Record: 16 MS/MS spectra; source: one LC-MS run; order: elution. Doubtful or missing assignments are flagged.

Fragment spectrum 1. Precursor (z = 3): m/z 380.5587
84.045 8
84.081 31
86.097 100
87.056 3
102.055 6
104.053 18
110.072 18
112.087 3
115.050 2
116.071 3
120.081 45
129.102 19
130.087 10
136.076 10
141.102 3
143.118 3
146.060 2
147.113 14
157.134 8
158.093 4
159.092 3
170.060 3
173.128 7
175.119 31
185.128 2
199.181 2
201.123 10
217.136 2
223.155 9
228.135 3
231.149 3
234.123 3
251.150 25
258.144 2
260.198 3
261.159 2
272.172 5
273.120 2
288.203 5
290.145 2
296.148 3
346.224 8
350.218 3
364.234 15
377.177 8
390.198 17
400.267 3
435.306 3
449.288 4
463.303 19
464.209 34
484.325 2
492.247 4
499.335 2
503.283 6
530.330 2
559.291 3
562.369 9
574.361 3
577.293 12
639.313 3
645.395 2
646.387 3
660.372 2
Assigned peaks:
mz,ion
86.097,immonium L/I
110.072,immonium H
112.087,immonium R-NH3
158.093,y1-NH3
173.128,internal-LS-CO
175.119,y1
201.123,internal-LS
223.155,a2
251.150,b2
273.120,y2-NH3
290.145,y2
346.224,b3-H2O
364.234,b3
377.177,y3
435.306,a4
463.303,b4
464.209,y4
562.369,b5
577.293,y5
Assignment: HLIVVLSSDR selected as M+1
How sure: near certain
Precursor neutral mass: 1138.654 Da (M+1 peak)

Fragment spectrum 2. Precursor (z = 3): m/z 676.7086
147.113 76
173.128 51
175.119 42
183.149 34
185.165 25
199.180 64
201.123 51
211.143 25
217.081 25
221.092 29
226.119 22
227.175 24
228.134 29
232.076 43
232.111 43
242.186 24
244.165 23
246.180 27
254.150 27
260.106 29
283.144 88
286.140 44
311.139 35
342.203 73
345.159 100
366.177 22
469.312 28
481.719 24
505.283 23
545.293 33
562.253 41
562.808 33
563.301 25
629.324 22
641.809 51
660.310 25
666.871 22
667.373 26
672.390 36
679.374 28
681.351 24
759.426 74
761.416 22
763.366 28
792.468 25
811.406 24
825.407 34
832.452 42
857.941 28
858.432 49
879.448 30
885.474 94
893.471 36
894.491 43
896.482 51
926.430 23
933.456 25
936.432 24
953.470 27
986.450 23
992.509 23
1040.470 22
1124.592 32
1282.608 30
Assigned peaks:
mz,ion
147.113,y1
242.186,b2
761.416,y6
832.452,y7
893.471,y16++
Assignment: LKAEAAQIELQAELESRK selected as M+1
How sure: likely
Precursor neutral mass: 2027.104 Da (M+1 peak)

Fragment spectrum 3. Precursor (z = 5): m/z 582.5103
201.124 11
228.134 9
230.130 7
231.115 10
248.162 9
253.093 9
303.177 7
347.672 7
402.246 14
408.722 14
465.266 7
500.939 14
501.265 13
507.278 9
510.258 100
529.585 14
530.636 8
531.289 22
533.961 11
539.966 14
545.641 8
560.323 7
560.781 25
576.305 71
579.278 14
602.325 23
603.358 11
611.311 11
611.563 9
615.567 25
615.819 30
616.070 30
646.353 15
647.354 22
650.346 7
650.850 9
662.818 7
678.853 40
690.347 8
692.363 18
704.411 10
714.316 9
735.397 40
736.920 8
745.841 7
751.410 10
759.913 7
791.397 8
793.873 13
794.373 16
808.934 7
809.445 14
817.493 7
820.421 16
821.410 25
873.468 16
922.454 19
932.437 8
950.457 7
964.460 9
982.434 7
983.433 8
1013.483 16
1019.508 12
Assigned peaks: none
Assignment: not identified
Precursor neutral mass: 2907.515 Da

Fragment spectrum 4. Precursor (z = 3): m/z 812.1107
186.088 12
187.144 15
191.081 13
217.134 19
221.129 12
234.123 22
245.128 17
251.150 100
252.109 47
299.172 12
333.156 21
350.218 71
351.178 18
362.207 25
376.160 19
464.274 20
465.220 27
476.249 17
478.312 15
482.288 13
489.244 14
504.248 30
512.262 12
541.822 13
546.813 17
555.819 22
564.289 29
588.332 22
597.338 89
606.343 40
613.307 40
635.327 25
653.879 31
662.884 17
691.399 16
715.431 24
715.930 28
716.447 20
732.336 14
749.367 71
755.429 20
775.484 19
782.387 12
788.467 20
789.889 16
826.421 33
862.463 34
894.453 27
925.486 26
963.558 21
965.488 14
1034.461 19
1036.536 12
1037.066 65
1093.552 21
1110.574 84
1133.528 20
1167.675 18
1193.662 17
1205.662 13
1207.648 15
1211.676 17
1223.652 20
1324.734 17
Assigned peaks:
mz,ion
186.088,internal-GQ
217.134,internal-PF-CO
245.128,internal-PF
251.150,b2
252.109,internal-HN
299.172,internal-LGQ
350.218,b3
351.178,internal-NVH
362.207,y3
465.220,internal-NVHN
476.249,y4
478.312,b4
482.288,b9++
546.813,b10-H2O++
555.819,b10++
597.338,b11-H2O++
606.343,b11++
613.307,y5
653.879,b12-H2O++
662.884,b12++
691.399,b13++
755.429,b14++
775.484,b7
826.421,y7
925.486,y8
963.558,b9
1037.066,b19++
1093.552,y10-NH3
1110.574,y10
1193.662,b11-H2O
1211.676,b11
1223.652,y11
Assignment: LHVKPSISTFTLGQVNVHNPFV
How sure: near certain
Precursor neutral mass: 2433.310 Da

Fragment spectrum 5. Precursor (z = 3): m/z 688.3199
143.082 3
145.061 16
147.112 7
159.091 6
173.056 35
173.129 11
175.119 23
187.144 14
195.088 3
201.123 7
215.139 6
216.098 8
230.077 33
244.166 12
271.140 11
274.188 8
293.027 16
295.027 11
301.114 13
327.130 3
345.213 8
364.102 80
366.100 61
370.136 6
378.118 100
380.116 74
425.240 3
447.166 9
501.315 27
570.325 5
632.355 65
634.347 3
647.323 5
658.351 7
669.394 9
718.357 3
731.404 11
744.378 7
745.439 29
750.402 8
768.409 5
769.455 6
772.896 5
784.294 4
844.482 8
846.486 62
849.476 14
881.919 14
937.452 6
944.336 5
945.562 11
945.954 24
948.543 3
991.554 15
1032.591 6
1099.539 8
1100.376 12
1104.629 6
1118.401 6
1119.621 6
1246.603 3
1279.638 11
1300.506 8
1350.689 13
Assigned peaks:
mz,ion
145.061,a1
173.056,b1
173.129,internal-VT-CO
175.119,y1
187.144,internal-TL-CO
195.088,internal-GH
201.123,internal-VT
215.139,internal-TL
216.098,internal-GAS
230.077,b2
274.188,y2
301.114,b3
370.136,b4-H2O
501.315,y4
632.355,y5
744.378,y13++
745.439,y6
846.486,y7
881.919,y16++
944.336,b9
945.562,y8
945.954,y18++
1032.591,y9
1118.401,b11
1119.621,y10
1300.506,b13-H2O
1350.689,y12
Assignment: (carb)-EGASMGHAC(cam)SSVTLMNLVR
How sure: very likely
Precursor neutral mass: 2061.938 Da

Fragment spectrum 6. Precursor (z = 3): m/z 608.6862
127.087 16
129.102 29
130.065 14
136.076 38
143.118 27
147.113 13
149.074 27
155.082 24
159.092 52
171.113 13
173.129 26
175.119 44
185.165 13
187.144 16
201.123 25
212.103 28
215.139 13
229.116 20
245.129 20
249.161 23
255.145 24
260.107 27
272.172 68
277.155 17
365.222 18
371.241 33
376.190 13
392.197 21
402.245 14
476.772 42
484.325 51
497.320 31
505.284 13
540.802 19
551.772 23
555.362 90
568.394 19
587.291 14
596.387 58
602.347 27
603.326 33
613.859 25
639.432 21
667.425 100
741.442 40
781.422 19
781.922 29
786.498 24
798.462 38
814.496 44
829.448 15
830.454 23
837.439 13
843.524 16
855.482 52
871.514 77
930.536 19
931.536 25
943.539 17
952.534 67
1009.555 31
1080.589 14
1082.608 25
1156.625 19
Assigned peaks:
mz,ion
127.087,b2-NH3++
143.118,internal-VA-CO
155.082,internal-GP
159.092,immonium W
171.113,internal-VA
175.119,y1
212.103,internal-GPG
249.161,b4++
255.145,y2-NH3
272.172,y2
371.241,y3
476.772,y9++
484.325,y4
497.320,b4
505.284,y10++
555.362,y5
568.394,a5
596.387,b5
602.347,precursor-H2O+++
639.432,a6
667.425,b6
741.442,y6
786.498,a7
798.462,y7
814.496,b7
843.524,a8
855.482,y8
871.514,b8
952.534,y9
1009.555,y10
1082.608,b11
1156.625,y11
Assignment: RILNVAFGPGGWALVPR selected as M+1
How sure: near certain
Precursor neutral mass: 1823.037 Da (M+1 peak)

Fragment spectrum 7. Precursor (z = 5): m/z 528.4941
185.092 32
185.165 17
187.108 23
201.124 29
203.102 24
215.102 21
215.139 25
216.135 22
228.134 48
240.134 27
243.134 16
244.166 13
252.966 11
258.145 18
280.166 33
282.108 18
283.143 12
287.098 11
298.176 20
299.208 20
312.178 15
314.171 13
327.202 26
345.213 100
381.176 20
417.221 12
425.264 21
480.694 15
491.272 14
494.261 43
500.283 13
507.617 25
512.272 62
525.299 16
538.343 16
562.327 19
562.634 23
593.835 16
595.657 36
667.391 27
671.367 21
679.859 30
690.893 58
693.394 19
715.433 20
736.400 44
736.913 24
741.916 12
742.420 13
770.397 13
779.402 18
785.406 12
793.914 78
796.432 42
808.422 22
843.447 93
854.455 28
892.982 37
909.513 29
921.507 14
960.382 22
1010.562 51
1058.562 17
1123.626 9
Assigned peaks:
mz,ion
185.092,internal-PS
187.108,a2
201.124,internal-SL
215.102,b2
216.135,internal-SK
228.134,internal-IGG
280.166,internal-PSL-H2O
298.176,internal-PSL
314.171,internal-VVD
327.202,internal-GGLV
345.213,y3-NH3
381.176,b4-H2O
491.272,y13+++
494.261,b5-H2O
512.272,b5
525.299,internal-PSLIGG
562.634,y15+++
593.835,y10++
595.657,y16+++
671.367,y19+++
679.859,y12++
693.394,y6
736.400,y13++
785.406,y14-NH3++
793.914,y14++
808.422,y7
843.447,y15++
892.982,y16++
921.507,y8
1058.562,y9
Assignment: VDPSLIGGLVVDLGDKHIDMSISKK selected as M+2
How sure: near certain
Precursor neutral mass: 2637.434 Da (M+2 peak)

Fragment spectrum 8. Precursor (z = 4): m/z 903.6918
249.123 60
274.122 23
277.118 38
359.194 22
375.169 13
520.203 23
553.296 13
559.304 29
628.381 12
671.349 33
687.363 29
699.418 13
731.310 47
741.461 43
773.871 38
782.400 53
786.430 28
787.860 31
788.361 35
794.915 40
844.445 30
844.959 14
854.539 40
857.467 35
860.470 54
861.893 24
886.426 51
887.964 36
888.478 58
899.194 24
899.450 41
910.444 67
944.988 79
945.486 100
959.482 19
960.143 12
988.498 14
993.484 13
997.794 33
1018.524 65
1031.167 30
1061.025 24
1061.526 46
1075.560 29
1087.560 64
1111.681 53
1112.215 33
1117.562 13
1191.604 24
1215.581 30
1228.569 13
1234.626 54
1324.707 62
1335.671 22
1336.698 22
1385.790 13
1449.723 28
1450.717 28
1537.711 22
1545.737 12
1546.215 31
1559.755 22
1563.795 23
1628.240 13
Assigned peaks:
mz,ion
249.123,a2
277.118,b2
375.169,internal-DKM
520.203,b4
731.310,b12++
787.860,b13++
788.361,b13++ isotope
794.915,y14++
844.445,y15++
887.964,y16++
944.988,y17++
945.486,y8-NH3
959.482,y25+++
997.794,b26+++
1018.524,y18++
1545.737,b27++
Assignment: FEQDLTHDKMTDIFNSVSSQRPADVEVYIPK selected as M+2
How sure: likely
Alternative assignments: FEQDLTHDKMTDIFN(deam)SVSSQRPADVEVYIPK selected as M+1 (long shot)
Either deamidation, or the instrument picked a heavier isotope.
Precursor neutral mass: 3610.738 Da (M+2 peak)

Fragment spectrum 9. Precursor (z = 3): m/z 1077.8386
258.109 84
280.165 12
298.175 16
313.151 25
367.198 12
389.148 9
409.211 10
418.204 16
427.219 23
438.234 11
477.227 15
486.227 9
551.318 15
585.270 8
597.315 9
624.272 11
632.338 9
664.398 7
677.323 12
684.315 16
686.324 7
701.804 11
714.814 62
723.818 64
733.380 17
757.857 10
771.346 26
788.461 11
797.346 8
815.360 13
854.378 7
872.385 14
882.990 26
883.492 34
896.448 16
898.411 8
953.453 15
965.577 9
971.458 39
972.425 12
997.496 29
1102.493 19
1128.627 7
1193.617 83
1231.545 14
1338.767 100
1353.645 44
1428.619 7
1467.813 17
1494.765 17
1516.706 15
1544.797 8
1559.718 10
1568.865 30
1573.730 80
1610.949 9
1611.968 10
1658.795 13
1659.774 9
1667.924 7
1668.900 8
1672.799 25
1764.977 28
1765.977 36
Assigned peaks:
mz,ion
280.165,internal-PVT-H2O
298.175,internal-PVT
367.198,y6++
418.204,y3
477.227,b8-H2O++
486.227,b8++
597.315,y10++
624.272,b5
632.338,y5
677.323,y11++
714.814,b12-H2O++
723.818,b12++
733.380,y6
771.346,b6
854.378,b7-H2O
872.385,b7
896.448,y7
953.453,b8-H2O
971.458,b8
997.496,y8
1102.493,b9
1193.617,y10
1231.545,b10
1353.645,y11
1428.619,b12-H2O
1516.706,y12
1559.718,b13
1573.730,y13
1658.795,b14
1672.799,y14
Assignment: H(cam)ENSVFTVMENTLVGYC(cam)PVTYTTLNER
How sure: toss-up
Alternative assignments: HE(cam)NSVFTVMENTLVGYC(cam)PVTYTTLNER (long shot); (cam)-HENSVFTVMENTLVGYC(cam)PVTYTTLNER (long shot)
The doubt is over which residue is modified.
Precursor neutral mass: 3230.494 Da

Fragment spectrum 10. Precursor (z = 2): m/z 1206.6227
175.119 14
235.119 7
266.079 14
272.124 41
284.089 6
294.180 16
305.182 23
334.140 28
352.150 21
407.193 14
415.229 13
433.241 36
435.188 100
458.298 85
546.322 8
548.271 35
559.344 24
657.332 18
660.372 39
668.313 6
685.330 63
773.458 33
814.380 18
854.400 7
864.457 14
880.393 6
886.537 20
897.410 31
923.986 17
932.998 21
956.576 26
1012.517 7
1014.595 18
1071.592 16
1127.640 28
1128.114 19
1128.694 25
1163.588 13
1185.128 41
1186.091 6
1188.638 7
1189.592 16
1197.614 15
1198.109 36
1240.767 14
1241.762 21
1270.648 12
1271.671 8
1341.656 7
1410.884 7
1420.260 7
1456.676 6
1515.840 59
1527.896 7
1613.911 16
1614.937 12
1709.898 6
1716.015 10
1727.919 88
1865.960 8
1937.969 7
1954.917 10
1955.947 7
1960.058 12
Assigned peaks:
mz,ion
235.119,internal-HP
272.124,b2
407.193,a3
435.188,b3
458.298,y4
548.271,b4
559.344,y5
657.332,a5
685.330,b5
814.380,b14++
864.457,y16++
897.410,b7
923.986,y17-H2O++
932.998,y17++
956.576,y9
1197.614,precursor-H2O++
1198.109,precursor-NH3++
1341.656,b11
1456.676,b12
1515.840,y14
1709.898,y16-H2O
1727.919,y16
1960.058,y18-H2O
Assignment: (carb)-DIYLHPDPFTVDNGLLTPTLK
How sure: likely
Precursor neutral mass: 2411.231 Da

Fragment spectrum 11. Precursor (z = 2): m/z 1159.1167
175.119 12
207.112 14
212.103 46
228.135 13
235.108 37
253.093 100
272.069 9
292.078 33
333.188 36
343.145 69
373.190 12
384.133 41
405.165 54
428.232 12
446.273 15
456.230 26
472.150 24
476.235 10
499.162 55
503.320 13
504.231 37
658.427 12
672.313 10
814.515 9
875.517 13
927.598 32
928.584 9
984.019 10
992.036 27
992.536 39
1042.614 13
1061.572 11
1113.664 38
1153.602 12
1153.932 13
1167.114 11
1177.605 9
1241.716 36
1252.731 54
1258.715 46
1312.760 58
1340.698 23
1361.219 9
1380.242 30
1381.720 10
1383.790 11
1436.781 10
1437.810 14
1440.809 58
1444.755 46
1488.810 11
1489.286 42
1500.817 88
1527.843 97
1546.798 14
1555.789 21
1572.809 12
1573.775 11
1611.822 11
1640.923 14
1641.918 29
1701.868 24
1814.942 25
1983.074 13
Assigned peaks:
mz,ion
175.119,y1
207.112,a2
235.108,b2
333.188,y3
343.145,internal-PNM
446.273,y4
456.230,internal-PNMI
658.427,y6
814.515,y8
927.598,y9
992.036,y20++
992.536,y20++ isotope
1042.614,y10
1113.664,y11
1241.716,y12
1312.760,y13
1383.790,y14
1440.809,y15
1527.843,y16
1640.923,y17
1641.918,y17 isotope
1983.074,y20
Assignment: SFVPNMISGAAQADLGVLVISAR selected as M+1
How sure: likely
Alternative assignments: SFVPN(deam)MISGAAQADLGVLVISAR (long shot)
Either deamidation, or the instrument picked a heavier isotope.
Precursor neutral mass: 2316.219 Da (M+1 peak)

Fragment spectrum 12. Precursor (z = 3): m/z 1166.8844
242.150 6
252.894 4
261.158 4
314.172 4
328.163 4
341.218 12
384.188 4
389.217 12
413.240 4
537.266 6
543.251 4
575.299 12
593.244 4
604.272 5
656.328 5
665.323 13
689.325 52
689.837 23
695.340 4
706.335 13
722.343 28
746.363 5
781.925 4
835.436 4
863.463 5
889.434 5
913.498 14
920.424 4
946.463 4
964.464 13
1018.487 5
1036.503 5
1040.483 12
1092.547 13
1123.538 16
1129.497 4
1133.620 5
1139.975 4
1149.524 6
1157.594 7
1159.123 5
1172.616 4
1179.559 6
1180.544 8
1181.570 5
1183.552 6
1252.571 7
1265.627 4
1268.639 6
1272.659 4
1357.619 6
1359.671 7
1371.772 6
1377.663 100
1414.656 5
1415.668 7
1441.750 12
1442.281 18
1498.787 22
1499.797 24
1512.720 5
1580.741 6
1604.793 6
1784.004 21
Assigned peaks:
mz,ion
261.158,b2
314.172,internal-AEI
328.163,internal-NVN
389.217,b3
537.266,y5
575.299,b4
665.323,y7
689.325,y15++
706.335,b5
722.343,y8
835.436,y9
946.463,y10-H2O
964.464,y10
1018.487,y11-NH3
1179.559,y13
1181.570,y24++
1359.671,y15-H2O
1377.663,y15
1604.793,y17
Assignment: LFQWMGPMGSDC(cam)GIVNVNIPTSGAEIGGAFGGEK selected as M+2
How sure: very likely
Precursor neutral mass: 3497.631 Da (M+2 peak)

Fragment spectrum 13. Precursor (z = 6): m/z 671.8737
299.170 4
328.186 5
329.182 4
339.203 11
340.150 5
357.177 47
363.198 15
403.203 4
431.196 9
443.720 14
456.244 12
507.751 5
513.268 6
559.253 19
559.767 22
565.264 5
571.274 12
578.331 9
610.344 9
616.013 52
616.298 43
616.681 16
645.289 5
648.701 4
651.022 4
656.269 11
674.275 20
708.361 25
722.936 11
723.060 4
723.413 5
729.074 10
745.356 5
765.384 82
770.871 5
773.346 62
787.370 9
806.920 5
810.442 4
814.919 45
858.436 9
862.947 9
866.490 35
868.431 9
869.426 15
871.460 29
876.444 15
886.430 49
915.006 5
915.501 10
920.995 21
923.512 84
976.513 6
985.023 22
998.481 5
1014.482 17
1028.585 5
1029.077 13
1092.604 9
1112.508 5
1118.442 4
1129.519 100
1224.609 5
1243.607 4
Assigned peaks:
mz,ion
299.170,internal-NAI
339.203,internal-PLQ
363.198,y3
559.767,y10++
616.013,b16+++
616.298,y11++
708.361,y13++
722.936,b12++
745.356,y6-H2O
765.384,y14++
814.919,y15++
862.947,y16-NH3++
866.490,b15++
871.460,y16++
915.006,b16-NH3++
915.501,b16-NH3++ isotope
920.995,y17++
923.512,b16++
976.513,y18-NH3++
985.023,y18++
1028.585,b18++
1029.077,b18++ isotope
1092.604,b19++
Assignment: IIKHSFEIIHLLTGENPLQVLVNAIINSGPREDSTR selected as M+2
How sure: very likely
Precursor neutral mass: 4025.199 Da (M+2 peak)

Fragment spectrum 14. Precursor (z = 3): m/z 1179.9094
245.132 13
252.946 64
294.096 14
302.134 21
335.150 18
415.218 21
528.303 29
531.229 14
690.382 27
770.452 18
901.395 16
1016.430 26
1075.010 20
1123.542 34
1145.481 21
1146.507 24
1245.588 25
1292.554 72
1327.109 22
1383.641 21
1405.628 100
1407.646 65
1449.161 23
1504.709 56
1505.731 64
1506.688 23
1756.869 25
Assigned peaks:
mz,ion
302.134,internal-TEA
335.150,y2
415.218,internal-LTEA
528.303,b5
1016.430,y8
1123.542,y19++
1145.481,y9
1292.554,y10
1383.641,y23++
1405.628,y11
1504.709,y12
Assignment: LLTEALENYNEVNAVMNLVLFEDAMQHVC(cam)R selected as M+2
How sure: likely
Alternative assignments: LLTEALENYN(deam)EVNAVMNLVLFEDAMQHVC(cam)R selected as M+1 (long shot)
Either deamidation, or the instrument picked a heavier isotope.
Precursor neutral mass: 3536.706 Da (M+2 peak)

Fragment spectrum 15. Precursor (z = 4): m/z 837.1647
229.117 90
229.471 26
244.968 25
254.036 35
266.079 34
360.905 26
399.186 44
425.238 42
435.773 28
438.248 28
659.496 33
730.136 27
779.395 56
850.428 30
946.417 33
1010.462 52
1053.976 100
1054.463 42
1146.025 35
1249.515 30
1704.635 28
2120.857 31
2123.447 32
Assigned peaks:
mz,ion
229.117,b2
399.186,b4-H2O
425.238,internal-PDLV
779.395,y6
850.428,y7
946.417,y16++
1010.462,y8
1053.976,y19++
1146.025,y21++
Assignment: DLTSIPDLVVALGSASQSGFDFIC(cam)APIC(cam)HPR selected as M+2
How sure: toss-up
Precursor neutral mass: 3344.630 Da (M+2 peak)

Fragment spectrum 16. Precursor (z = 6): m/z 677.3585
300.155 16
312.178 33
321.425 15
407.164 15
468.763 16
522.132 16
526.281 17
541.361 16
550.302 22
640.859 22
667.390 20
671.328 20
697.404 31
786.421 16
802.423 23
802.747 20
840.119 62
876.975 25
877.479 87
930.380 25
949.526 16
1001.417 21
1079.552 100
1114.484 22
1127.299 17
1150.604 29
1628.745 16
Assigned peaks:
mz,ion
300.155,b3
312.178,y2
667.390,y5
802.423,y13-NH3++
877.479,y22+++
1079.552,y8
1114.484,b10
1150.604,y9
Assignment: IADFLHAGC(cam)EVTILLADLHAYLDNLKAPWELLEHR selected as M+2
How sure: toss-up
Precursor neutral mass: 4058.107 Da (M+2 peak)

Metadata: The sample derives from Nematostella vectensis. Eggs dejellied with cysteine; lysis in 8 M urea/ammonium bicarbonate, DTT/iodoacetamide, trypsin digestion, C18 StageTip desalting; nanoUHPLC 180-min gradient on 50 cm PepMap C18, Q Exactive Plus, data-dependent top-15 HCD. The proteins had been digested by trypsin. The method of fragmentation was HCD.